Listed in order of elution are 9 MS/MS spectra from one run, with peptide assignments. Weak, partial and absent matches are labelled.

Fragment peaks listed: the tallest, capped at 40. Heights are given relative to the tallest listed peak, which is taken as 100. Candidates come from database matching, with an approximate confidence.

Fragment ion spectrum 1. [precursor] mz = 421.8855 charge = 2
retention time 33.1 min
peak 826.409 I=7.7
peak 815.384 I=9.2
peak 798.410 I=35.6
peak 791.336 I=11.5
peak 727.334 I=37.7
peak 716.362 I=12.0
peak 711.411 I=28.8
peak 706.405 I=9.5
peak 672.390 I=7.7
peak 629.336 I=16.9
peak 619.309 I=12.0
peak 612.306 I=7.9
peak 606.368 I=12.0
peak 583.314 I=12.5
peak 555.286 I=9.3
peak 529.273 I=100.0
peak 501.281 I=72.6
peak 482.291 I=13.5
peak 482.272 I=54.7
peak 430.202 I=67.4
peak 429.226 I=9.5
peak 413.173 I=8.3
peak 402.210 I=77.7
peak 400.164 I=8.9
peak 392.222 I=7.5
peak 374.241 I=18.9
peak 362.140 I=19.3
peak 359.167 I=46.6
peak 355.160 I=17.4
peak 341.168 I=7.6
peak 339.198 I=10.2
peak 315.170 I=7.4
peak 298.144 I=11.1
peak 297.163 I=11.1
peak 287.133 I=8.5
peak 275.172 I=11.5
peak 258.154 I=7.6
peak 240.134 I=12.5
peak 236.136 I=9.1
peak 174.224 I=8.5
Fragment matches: none
Best match: no peptide assigned

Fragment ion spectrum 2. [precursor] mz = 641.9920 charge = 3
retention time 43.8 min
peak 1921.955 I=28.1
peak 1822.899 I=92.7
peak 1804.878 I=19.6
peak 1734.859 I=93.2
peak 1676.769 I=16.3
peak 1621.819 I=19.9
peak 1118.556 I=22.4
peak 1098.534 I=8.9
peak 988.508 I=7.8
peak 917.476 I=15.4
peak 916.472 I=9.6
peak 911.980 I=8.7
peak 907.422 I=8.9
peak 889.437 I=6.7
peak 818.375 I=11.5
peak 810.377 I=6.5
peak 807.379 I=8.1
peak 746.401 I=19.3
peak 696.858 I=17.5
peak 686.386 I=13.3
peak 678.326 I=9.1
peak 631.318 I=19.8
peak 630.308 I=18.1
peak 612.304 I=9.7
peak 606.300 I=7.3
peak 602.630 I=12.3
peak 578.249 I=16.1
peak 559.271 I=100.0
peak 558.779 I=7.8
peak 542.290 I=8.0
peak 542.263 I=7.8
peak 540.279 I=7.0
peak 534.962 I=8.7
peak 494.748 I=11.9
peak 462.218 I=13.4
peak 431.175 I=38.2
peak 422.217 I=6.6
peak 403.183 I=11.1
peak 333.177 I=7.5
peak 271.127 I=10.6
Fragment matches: none
Best match: unassigned

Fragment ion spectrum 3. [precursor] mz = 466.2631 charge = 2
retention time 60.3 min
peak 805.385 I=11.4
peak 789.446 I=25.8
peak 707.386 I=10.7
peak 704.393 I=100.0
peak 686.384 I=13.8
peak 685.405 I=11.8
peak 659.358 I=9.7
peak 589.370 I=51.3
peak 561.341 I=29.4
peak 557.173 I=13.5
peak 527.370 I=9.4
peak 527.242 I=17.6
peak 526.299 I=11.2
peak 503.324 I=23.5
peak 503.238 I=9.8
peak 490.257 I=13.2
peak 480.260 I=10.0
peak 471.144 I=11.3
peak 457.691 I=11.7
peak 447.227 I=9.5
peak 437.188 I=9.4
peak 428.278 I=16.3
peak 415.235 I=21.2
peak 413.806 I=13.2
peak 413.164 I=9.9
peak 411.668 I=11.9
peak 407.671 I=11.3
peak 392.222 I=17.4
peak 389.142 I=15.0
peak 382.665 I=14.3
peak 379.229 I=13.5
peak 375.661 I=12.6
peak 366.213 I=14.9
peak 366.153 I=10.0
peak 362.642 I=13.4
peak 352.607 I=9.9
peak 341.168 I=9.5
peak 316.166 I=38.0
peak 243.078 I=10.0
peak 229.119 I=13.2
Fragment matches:
y(5)	561.34
y(7)	789.45
Best match: AADIPAFVK (65%)

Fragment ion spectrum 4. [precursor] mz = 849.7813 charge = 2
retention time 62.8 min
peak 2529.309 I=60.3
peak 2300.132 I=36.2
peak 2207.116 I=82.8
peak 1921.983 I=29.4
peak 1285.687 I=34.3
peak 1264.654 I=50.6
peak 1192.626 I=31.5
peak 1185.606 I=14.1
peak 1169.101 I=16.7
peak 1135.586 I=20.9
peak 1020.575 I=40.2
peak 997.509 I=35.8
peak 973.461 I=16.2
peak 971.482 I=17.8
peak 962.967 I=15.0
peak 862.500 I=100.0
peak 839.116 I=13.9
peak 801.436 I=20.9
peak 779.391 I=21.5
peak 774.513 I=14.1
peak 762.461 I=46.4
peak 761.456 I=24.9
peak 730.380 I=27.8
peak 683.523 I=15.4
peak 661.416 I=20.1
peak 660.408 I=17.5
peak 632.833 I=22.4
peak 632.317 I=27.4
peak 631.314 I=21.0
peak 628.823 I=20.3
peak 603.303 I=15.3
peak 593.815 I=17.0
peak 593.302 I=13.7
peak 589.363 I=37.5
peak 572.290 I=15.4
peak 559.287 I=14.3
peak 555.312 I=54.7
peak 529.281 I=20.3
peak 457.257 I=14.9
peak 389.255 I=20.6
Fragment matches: none
Best match: unidentified

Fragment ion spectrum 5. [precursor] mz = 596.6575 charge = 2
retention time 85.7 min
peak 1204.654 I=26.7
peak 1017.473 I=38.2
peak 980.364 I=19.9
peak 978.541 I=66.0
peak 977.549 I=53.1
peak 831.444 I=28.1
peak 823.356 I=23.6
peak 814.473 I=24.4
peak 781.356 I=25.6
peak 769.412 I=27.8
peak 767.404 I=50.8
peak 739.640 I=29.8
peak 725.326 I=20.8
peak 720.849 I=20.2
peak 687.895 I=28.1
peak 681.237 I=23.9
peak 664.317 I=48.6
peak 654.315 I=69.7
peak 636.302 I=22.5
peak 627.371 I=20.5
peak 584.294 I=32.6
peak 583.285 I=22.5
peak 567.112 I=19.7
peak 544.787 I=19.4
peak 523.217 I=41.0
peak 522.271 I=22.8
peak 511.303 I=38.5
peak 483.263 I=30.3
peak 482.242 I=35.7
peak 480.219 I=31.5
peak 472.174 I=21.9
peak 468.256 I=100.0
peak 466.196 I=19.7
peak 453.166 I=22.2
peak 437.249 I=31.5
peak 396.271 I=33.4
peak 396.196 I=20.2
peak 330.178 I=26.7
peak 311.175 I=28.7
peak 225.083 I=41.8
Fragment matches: none
Best match: none found

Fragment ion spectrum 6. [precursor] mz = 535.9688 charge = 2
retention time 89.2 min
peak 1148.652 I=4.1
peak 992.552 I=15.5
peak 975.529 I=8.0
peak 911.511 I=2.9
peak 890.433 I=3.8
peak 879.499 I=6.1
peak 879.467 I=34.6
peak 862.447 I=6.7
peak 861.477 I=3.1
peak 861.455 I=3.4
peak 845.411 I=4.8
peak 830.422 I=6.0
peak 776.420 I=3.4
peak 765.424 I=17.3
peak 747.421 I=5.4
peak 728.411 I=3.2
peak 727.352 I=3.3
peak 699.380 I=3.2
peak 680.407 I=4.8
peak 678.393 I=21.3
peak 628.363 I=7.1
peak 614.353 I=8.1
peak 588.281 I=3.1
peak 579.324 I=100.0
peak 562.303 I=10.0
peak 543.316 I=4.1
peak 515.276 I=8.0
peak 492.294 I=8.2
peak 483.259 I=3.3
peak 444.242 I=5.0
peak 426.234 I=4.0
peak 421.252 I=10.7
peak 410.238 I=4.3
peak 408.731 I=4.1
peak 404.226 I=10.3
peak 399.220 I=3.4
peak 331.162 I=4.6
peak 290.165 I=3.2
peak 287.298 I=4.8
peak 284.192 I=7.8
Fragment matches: none
Best match: none found

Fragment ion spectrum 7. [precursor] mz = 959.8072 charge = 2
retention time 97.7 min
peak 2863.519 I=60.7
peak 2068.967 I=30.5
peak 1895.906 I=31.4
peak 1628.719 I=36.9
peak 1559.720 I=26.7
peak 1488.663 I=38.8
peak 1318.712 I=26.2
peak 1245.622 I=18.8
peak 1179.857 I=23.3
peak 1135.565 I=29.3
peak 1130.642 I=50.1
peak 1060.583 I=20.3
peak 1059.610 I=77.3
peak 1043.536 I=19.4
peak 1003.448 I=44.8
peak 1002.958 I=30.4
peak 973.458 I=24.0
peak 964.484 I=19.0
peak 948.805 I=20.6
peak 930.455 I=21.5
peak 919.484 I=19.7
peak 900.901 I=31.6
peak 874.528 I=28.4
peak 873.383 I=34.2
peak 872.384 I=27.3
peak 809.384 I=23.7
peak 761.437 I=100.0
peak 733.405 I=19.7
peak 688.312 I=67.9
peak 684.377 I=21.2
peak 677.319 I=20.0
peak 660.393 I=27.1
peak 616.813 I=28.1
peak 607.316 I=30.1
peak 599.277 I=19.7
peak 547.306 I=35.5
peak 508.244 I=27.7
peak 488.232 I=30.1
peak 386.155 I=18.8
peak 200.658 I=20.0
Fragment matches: none
Best match: no peptide assigned

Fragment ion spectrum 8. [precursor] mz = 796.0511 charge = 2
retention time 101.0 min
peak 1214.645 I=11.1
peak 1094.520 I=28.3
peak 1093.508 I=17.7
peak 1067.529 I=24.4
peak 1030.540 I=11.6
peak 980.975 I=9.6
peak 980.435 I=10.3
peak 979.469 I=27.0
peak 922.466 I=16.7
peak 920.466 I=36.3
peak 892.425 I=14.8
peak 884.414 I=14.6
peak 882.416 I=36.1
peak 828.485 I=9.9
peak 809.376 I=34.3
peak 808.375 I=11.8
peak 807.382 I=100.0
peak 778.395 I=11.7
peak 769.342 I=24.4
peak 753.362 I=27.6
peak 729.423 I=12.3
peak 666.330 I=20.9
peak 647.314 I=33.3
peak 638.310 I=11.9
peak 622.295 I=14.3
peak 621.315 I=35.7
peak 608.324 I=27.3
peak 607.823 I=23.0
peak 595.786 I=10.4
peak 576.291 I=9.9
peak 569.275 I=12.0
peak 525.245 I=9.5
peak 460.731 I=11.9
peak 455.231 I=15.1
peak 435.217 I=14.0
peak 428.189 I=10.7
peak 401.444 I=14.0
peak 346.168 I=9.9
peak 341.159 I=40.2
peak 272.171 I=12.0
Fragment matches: none
Best match: not identified

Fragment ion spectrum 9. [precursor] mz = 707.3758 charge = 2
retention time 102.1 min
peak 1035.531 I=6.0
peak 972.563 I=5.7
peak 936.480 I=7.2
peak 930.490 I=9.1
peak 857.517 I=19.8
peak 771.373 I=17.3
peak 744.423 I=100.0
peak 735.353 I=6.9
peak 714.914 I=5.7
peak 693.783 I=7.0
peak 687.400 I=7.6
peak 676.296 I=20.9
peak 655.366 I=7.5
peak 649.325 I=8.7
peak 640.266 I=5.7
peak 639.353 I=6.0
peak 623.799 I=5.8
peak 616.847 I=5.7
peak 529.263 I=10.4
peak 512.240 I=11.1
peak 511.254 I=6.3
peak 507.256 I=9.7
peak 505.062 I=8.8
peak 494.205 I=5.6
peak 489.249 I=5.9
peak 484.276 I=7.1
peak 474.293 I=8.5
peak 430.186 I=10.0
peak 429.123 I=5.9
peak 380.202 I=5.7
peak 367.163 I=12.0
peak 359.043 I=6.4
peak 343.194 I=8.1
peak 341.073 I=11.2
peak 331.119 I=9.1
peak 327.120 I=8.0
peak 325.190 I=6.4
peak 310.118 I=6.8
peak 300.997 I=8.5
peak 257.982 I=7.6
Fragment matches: none
Best match: no reliable match

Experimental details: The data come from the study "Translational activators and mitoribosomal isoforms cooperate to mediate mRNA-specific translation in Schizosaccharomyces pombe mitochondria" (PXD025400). Species: Schizosaccharomyces pombe 927. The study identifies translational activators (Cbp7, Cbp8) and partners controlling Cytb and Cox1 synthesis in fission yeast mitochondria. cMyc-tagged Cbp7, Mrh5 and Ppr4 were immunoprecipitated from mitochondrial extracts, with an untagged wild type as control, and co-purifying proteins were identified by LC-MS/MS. Recorded for this sample: material: mitochondria; extract: anti-cMyc immunoprecipitate. Protease used: trypsin. For these measurements the instrument was timsTOF Pro.